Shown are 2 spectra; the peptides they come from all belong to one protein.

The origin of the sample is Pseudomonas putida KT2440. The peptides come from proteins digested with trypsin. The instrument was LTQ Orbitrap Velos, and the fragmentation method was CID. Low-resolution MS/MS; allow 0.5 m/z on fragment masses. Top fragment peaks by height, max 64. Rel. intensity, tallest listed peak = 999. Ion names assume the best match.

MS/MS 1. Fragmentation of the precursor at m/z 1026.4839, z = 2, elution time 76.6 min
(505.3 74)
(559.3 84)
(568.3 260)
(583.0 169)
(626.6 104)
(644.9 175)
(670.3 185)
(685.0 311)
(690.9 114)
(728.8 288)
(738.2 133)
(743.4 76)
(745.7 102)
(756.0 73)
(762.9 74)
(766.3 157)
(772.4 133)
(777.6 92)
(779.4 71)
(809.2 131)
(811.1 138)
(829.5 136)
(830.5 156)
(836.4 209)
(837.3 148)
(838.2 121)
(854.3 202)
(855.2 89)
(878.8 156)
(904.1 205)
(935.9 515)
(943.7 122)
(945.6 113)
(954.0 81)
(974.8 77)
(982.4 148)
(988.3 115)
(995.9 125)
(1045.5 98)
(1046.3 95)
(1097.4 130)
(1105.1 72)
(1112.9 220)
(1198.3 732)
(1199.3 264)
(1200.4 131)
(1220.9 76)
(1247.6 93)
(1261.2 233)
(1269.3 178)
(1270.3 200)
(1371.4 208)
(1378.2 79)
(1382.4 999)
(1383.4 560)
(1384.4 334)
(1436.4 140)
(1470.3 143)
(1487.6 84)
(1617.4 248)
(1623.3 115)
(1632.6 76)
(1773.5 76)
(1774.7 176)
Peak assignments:
* 583.0 = y5
* 670.3 = y6
* 766.3 = y7-NH3
* 809.2 = a7
* 854.3 = y8
* 855.2 = y8 isotope
* 935.9 = y17-H2O++
* 1198.3 = b10
* 1199.3 = b10 isotope
* 1269.3 = b11
* 1371.4 = y12
* 1382.4 = b12
* 1383.4 = b12 isotope
Assignment: YSTVDDRDFVALSFGVNF (confidence 0.99)

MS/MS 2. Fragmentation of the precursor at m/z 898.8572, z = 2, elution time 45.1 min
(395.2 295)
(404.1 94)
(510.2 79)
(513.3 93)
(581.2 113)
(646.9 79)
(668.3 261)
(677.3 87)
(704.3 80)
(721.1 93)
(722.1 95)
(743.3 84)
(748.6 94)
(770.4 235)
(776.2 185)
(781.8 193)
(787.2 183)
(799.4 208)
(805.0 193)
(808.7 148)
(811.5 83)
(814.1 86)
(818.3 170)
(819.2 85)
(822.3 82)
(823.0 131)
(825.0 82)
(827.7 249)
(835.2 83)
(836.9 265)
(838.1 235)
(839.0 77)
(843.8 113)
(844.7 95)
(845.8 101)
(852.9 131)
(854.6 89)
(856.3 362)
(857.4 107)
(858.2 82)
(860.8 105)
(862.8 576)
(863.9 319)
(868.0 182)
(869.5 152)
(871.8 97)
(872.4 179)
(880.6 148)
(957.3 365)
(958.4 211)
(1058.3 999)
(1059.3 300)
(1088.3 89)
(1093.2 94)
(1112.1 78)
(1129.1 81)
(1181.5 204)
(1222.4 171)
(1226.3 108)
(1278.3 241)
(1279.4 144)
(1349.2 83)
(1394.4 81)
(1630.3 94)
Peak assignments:
* 395.2 = y3
* 404.1 = b3
* 581.2 = y4
* 668.3 = y5
* 721.1 = b6-H2O
* 722.1 = b6-NH3
* 822.3 = b7-H2O
* 856.3 = y7
* 857.4 = y7 isotope
* 957.3 = y8
* 958.4 = y8 isotope
* 1058.3 = y9
* 1059.3 = y9 isotope
* 1112.1 = b10-NH3
* 1129.1 = b10
* 1278.3 = y11
* 1279.4 = y11 isotope
Assignment: C(cam)ENDGYTTSTSWGYR (confidence 0.99)

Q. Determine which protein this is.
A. Adhesin (PP_0765, Q88PT3).

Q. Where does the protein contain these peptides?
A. CENDGYTTSTSWGYR (527-541), YSTVDDRDFVALSFGVNF (611-628).

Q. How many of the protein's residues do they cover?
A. covered=33; length=628 residues; coverage=5%